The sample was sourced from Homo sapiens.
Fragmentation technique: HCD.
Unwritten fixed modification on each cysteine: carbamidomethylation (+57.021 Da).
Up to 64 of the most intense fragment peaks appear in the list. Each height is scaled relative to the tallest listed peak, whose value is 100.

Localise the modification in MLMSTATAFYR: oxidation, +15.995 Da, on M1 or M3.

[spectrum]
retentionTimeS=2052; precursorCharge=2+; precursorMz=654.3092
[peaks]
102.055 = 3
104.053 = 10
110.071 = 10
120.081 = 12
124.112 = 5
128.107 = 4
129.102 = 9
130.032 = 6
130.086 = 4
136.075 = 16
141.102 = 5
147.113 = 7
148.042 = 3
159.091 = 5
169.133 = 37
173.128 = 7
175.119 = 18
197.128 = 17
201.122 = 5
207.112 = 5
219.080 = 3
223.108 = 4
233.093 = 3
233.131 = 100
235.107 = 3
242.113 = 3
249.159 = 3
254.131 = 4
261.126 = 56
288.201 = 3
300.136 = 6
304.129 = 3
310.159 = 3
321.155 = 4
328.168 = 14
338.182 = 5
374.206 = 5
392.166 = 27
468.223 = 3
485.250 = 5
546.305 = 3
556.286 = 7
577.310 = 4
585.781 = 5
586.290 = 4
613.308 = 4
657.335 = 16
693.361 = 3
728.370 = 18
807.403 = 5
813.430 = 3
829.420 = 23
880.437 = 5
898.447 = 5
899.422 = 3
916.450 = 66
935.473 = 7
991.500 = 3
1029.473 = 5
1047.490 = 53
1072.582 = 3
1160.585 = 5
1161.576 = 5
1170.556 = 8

The site that agrees with b2 at 261.126, y9 at 1047.490 and y10 at 1160.585 is M1 and not M3. The modification is placed on M1, which gives M[Oxidation]LMSTATAFYR.

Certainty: 0.99
Fragment matches: imm M 104.053, imm F 120.081, imm Y 136.075, y1 175.119, b2-CH4SO 197.128, int MS 219.080, a2 233.131, b2 261.126, y2-NH3 321.155, b3-CH4SO 328.168, y2 338.182, b3 392.166, y3-NH3 468.223, y3 485.250, y4 556.286, y5 657.335, y6 728.370, y7 829.420, y8-H2O 898.447, y8-NH3 899.422, y8 916.450, y9-H2O 1029.473, y9 1047.490, y10 1160.585